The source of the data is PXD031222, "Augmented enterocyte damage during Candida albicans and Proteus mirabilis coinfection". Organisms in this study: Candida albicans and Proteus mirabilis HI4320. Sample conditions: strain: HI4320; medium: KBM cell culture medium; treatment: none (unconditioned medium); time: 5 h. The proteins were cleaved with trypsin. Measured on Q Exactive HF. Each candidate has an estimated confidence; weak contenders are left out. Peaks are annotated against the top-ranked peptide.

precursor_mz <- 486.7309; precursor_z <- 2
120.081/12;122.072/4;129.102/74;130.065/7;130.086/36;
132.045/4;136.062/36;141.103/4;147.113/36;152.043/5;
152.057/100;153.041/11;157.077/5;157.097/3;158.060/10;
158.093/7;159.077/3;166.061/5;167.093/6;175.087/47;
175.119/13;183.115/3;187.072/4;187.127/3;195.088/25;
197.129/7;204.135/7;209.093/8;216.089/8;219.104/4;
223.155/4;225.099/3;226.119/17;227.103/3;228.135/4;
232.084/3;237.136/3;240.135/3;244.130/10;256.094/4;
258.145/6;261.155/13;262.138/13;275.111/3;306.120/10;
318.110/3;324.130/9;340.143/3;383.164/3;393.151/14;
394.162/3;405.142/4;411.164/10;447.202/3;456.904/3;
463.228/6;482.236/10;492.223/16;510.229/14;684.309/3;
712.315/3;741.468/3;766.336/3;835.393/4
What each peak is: 147.113 y1, 261.155 y2, 463.228 y3, 835.393 y7, 195.088 b2, 324.130 b3, 411.164 b4, 510.229 b5, 712.315 b6, 129.102 y1-H2O, 130.086 y1-NH3, 244.130 y2-NH3, 306.120 b3-H2O, 393.151 b4-H2O, 492.223 b5-H2O, 167.093 a2, 383.164 a4, 482.236 a5, 684.309 a6
Suggested sequence: HGESVW[Oxidation]NK (confidence 0.90)
Chemical formula: C42H61N13O14
Monoisotopic mass: 971.4461 Da
Bond coverage: 7 of 7
Taxon: Proteus mirabilis
Measured neutral mass: 971.447 Da
Stretches of unproven order: none